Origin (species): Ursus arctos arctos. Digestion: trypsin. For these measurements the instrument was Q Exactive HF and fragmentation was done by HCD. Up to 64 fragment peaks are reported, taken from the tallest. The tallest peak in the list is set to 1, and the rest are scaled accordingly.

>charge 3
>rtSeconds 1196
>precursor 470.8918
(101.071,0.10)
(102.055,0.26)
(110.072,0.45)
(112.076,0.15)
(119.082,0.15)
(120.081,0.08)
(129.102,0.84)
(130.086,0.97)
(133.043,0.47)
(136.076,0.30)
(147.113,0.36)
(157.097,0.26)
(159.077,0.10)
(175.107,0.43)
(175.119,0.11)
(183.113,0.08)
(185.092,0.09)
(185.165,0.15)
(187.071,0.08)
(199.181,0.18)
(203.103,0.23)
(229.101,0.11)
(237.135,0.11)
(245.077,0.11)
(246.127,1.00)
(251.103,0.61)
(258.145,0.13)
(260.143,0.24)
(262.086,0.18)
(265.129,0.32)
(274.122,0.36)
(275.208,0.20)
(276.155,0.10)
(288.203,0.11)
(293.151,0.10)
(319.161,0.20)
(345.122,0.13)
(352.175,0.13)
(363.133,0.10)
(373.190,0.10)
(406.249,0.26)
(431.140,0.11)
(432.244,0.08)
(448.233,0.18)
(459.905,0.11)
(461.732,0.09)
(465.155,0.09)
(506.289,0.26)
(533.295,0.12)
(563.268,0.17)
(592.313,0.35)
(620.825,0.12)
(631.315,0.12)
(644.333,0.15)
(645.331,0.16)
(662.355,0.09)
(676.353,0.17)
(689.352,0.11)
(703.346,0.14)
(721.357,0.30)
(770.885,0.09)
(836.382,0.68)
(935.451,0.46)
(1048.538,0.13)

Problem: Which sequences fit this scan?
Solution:
1. TTC[Carbamidomethyl]LVDEGEMKK, secure

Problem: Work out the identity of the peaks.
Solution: y1 at 147.11, y2 at 275.21, y3 at 406.25, y5 at 592.31, y6 at 721.36, y7 at 836.38, y8 at 935.45, y9 at 1048.54, b2 at 203.10, b3 at 363.13, y1-H2O at 129.10, y1-NH3 at 130.09, y6-H2O at 703.35, y6-H2O²⁺ at 352.18, b2-H2O at 185.09, b3-H2O at 345.12, a2 at 175.11, C[Carbamidomethyl]LV internal at 373.19, DEGE internal at 431.14, imm E at 102.06, imm C(cam) at 133.04

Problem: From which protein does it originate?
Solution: Inter-alpha-trypsin inhibitor heavy chain 1 (A0A452RAD3, Ursus americanus), residues 537 to 548 (shared; other genes: 1).